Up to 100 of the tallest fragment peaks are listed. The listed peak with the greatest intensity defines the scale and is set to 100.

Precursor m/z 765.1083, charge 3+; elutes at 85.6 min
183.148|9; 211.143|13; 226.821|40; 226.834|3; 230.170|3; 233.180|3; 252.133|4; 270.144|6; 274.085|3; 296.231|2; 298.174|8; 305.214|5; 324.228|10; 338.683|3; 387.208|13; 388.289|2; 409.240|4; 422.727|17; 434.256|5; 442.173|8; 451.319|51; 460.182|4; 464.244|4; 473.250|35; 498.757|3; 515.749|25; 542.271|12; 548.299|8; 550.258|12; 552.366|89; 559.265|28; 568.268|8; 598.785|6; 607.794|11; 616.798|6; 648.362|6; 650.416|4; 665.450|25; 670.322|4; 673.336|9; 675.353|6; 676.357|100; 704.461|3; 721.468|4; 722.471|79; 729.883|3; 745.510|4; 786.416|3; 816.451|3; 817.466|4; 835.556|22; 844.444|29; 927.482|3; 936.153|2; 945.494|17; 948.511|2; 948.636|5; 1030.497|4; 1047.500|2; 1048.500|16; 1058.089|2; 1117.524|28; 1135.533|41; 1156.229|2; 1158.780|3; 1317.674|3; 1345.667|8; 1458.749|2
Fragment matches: internal-PL-CO (183.15), internal-PL (211.14), internal-PAT-H2O (252.13), internal-PAT (270.14), internal-SPL (298.17), intact tag (305.21), internal-PLL (324.23), b1+ (434.26), y1+ (451.32), internal-PATCS (460.18), b3+ (548.30), y2+ (552.37), a4+ (648.36), y3+ (665.45), b4+ (676.36), y4-H2O+ (704.46), y4+ (722.47), a6+ (816.45), y5+ (835.56), b6+ (844.44), b7-H2O+ (927.48), b7+ (945.49), y6+ (948.64), b8-H2O+ (1030.50), b8+ (1048.50), b9-H2O+ (1117.52), b9+ (1135.53), y8+ (1158.78), a11+ (1317.67), b11+ (1345.67), b12+ (1458.75)
Peptide: (+304.21)-EGGQPATCSPLLLGITK(+304.21)
How sure: high, 99%
Calculated mass: 2292.3008 Da; Bonds covered: 13 of 16; Source protein: DNA-directed RNA polymerase subunit beta' (rpoC, Q6MJ10); Position in protein: 1275-1291; Organism: Bdellovibrio bacteriovorus; Neutral mass: 2292.303 Da; Order taken from the database: P5-A6, P10-L11

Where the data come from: Digestion protease: trypsin. Source instrument: Orbitrap Fusion Lumos.